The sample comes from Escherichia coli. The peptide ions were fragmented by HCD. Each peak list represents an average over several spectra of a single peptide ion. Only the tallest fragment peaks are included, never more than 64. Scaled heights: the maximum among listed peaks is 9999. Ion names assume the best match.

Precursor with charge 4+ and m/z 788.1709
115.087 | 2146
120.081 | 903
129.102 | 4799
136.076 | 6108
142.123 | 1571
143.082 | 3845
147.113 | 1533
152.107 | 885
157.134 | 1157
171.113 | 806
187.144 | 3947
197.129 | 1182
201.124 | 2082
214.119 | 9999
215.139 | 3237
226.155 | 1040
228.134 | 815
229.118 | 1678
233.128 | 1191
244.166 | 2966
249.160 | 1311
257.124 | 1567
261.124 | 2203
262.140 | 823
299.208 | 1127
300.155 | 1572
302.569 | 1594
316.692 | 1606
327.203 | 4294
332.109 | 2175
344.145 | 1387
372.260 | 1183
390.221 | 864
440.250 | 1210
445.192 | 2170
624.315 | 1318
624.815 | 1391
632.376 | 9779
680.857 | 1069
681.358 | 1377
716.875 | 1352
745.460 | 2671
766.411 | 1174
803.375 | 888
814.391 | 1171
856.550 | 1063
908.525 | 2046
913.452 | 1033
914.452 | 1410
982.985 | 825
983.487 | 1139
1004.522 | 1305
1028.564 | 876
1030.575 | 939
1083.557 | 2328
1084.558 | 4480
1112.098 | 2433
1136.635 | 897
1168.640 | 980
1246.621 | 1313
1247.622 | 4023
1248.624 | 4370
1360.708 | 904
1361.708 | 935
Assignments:
- 147.11: y(1)
- 244.17: y(2)
- 372.26: y(3)
- 632.38: y(5)
- 316.69: y(5)++
- 745.46: y(6)
- 249.16: y(6)+++
- 908.53: y(7)
- 1136.64: y(9)
- 1112.10: y(19)++
- 1168.64: y(20)++
- 215.14: b(2)
- 445.19: b(4)
- 814.39: b(8)
- 129.10: y(1)-H2O
- 226.16: y(2)-H2O
- 197.13: b(2)-H2O
- 187.14: a(2)
- 201.12: int(LS)
- 228.13: int(IN)
- 229.12: int(DL)
- 233.13: int(PY-CO)
- 257.12: int(ANA)
- 261.12: int(PY)
- 300.16: int(DLA)
- 332.11: int(TDD)
- 344.15: int(DDL)
- 136.08: imm. Y
Proposed peptide: LTDDLANAINATLSKTELEDLYLPYKPK (90%)
PTMs: none
Chemical formula: C142H229N33O47
Calculated mass: 3148.6544 Da
Intensity explained: 50%
Residues whose order the peaks leave open: L1-T2, L5-A8, N10-E19, D20-L21, P24-Y25